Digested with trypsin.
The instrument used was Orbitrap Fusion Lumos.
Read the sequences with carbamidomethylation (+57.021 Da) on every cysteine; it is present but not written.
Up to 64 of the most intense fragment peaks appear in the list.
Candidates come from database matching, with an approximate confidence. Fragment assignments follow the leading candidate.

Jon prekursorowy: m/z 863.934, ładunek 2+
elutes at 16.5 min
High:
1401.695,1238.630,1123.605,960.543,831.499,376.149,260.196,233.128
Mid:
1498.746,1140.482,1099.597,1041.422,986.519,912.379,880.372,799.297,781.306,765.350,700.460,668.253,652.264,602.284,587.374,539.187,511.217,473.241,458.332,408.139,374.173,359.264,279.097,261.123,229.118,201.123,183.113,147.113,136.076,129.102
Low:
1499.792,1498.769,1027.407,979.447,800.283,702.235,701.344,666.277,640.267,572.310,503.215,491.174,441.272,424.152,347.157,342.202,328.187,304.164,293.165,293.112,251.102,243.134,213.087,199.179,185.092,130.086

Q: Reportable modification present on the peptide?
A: Negative.

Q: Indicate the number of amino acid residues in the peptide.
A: 14 residues.

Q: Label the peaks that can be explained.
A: {"y1": 147.113, "y2": 260.196, "y3": 359.264, "y4": 458.332, "y5": 587.374, "y6": 700.460, "y7": 831.499, "y8": 960.543, "y9": 1123.605, "y10": 1238.630, "y11": 1401.695, "y11 2+": 701.344, "y12": 1498.746, "b2": 229.118, "b8": 1027.407, "b9": 1140.482, "y1-H2O": 129.102, "y1-NH3": 130.086, "a2": 201.123, "DP-CO internal": 185.092, "DP internal": 213.087, "PY-CO internal": 233.128, "IE internal": 243.134, "YD-CO internal": 251.102, "PY internal": 261.123, "YD internal": 279.097, "YE internal": 293.112, "EVV internal": 328.187, "IEV internal": 342.202, "EMI internal": 374.173, "DPY internal": 376.149, "DYE internal": 408.139, "YEM internal": 424.152, "IEVV internal": 441.272, "MIEV internal": 473.241, "DPYD internal": 491.174, "EMIE internal": 503.215, "PYDYE internal": 668.253, "PYDYEM internal": 799.297, "immonium Y": 136.076}

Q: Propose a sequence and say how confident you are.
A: LDPYDYEMIEVVLK [99%]